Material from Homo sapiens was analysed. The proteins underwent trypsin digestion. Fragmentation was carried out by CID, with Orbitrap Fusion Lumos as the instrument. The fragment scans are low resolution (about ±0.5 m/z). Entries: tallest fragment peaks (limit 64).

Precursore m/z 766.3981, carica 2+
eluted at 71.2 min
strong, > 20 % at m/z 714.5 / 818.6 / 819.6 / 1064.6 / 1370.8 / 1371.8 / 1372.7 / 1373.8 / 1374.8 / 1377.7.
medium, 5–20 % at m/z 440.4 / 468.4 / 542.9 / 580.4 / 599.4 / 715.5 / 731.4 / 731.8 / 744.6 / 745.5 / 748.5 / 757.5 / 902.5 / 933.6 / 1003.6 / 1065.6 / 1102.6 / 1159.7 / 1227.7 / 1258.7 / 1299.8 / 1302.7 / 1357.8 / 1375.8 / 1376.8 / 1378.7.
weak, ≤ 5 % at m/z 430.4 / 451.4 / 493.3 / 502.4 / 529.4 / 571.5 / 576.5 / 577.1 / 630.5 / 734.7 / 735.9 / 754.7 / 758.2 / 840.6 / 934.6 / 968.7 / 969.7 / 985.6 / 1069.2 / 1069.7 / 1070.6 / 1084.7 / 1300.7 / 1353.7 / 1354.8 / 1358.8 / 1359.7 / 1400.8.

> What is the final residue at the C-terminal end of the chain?
Arginine (R)

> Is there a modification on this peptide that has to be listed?
Yes, it bears a TMTpro tag on the N-terminus.

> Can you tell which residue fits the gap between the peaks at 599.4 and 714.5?
The gap amounts to 115.1; the matching residue is aspartate (D) at residue mass 115.0.

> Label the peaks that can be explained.
430.4 y4+ | 440.4 a1+ | 468.4 b1+ | 529.4 y5+ | 571.5 a2+ | 599.4 b2+ | 630.5 y6+ | 714.5 b3+ | 715.5 b3+ iso1 | 744.6 y7-NH3+ | 757.5 prec-H2O++ | 818.6 y8+ | 819.6 y8+ iso1 | 902.5 b5+ | 933.6 y9+ | 934.6 y9+ iso1 | 985.6 b6-H2O+ | 1003.6 b6+ | 1064.6 y10+ | 1065.6 y10+ iso1 | 1084.7 b7-H2O+ | 1102.6 b7+ | 1159.7 b8+ | 1258.7 b9+ | 1357.8 b10+ | 1358.8 b10+ iso1

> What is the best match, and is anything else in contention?
(+304.21)-YMDGMTVGVVR [confident, 99%]

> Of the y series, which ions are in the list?
y4, y5, y6, y8, y9 and y10.